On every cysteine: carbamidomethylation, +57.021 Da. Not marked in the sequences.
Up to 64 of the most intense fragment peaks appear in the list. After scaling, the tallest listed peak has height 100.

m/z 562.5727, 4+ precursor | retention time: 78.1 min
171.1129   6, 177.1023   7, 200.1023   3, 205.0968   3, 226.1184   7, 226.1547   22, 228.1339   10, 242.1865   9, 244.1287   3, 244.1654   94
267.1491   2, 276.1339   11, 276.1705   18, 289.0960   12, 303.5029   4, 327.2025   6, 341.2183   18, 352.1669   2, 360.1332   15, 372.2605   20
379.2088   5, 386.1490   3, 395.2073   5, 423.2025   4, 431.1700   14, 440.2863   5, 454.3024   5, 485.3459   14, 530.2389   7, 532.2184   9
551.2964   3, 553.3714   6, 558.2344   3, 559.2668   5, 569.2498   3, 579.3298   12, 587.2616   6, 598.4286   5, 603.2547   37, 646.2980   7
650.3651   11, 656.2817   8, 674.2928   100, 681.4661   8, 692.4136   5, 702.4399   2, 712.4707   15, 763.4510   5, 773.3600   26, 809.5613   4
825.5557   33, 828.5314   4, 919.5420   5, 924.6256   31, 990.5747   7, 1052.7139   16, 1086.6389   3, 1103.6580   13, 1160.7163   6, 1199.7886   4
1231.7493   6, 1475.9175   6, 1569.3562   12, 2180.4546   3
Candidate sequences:
#1 DKCGAAAVAGFFKVLNLLKPK	0.99
Monoisotopic mass: 2246.2609 Da; Precursor mass error: +0.3 ppm; Share of listed intensity explained: 77%; Backbone bonds with an ion: 15 of 20; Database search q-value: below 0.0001
Peak labels: 171.1129 int(AV); 177.1023 int(GF-CO); 200.1023 int(GAA); 205.0968 int(GF); 226.1184 b2-H2O; 226.1547 y2-H2O; 228.1339 int(LN); 242.1865 int(LK); 244.1287 b2; 244.1654 y2; 276.1339 int(AGF); 276.1705 int(FK); 289.0960 int(CGA); 327.2025 int(VLN); 341.2183 int(LNL); 352.1669 int(GFF); 360.1332 int(CGAA); 372.2605 y3; 386.1490 b3-H2O; 423.2025 int(AGFF); 440.2863 int(VLNL); 454.3024 y8-NH3^2; 485.3459 y4; 532.2184 b5; 598.4286 y5; 603.2547 b6; 646.2980 a7; 656.2817 b7-H2O; 674.2928 b7; 702.4399 y12^2; 712.4707 y6; 773.3600 b8; 825.5557 y7; 924.6256 y8; 1052.7139 y9; 1199.7886 y10

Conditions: In terms of species, the sample is from Schistosoma mansoni. Sample conditions: material: esophageal fragment; time: adult, 45 days after mouse infection. Digestion protease: trypsin.